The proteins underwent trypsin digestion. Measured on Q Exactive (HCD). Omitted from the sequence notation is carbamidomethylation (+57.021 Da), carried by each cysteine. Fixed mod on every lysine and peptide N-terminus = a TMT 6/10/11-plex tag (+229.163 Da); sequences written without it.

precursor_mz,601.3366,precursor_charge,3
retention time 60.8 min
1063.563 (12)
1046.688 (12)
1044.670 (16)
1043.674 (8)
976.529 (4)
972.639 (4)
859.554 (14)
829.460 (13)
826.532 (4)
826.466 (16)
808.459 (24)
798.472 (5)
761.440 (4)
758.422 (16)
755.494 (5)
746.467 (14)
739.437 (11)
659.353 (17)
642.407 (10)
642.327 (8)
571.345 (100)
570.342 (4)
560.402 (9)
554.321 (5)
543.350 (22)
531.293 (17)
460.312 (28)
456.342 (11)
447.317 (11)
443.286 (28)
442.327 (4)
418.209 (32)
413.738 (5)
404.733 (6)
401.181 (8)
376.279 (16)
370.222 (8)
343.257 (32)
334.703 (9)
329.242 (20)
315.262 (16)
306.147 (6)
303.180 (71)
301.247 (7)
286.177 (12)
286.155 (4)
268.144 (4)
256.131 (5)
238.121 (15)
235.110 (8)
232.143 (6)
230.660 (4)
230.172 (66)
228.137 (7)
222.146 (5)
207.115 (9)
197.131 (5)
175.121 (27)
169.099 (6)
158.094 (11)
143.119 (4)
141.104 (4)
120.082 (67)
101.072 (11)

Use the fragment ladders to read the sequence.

Converting the precursor at m/z 601.3366 (3+) to neutral mass gives 1800.988 Da.

Reading the y ions from the C-terminus, with water plus a proton (19.018) as the start:
y1 175.121: +156.103 = R
y? 303.180: +128.059 = a mass that would fit Q, or A + G
y? 418.209: +115.029 = maybe D
y? 531.293: +113.084 = L/I
y? 659.353: +128.060 = Q
y? 758.422: +99.069 = V
y? 829.460: +71.038 = A
y? 976.529: +147.069 = F
y? 1063.563: +87.034 = S
Intact peptide (MH+) less the final y ion: 738.43 = unidentified residues

b ladder from the N-terminus, baseline proton = 1.007:
b1 329.242: +328.235 = V with the terminal +229.16
b2 443.286: +114.044 = N
b3 571.345: +128.059 = Q
b5 739.437: +168.092 = a mass that would fit A + P
b6 826.466: +87.029 = S

Together the steps give VNQ{168.092}SFAVQL{115.029}{128.059}R, with each open stretch written as its mass. Any L could be I.

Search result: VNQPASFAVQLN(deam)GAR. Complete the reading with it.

168.092: PA, 168.090 by calculation
115.029: N(deam), 115.027 by calculation
128.059: GA, 128.059 by calculation
Calculated mass 1800.969 Da; observed 1800.988 Da.

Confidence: firm
Labelled peaks:
y1	175.12
y3	303.18
y4	418.21
y5	531.29
y6	659.35
y7	758.42
y8	829.46
y9	976.53
y10	1063.56
b1	329.24
b2	443.29
b3	571.35
b5	739.44
b6	826.47
y1-NH3	158.09
y3-NH3	286.16
y4-NH3	401.18
y6-NH3	642.33
b3-NH3	554.32
b6-H2O	808.46
a1	301.25
a3	543.35
a6	798.47
internal PA-CO	141.10
internal PA	169.10
internal SF-CO	207.12
internal VQ	228.14
internal SF	235.11
internal PAS-H2O	238.12
internal PAS	256.13
internal ASF	306.15
Imm-Q	101.07
Imm-F	120.08
whole tag	230.17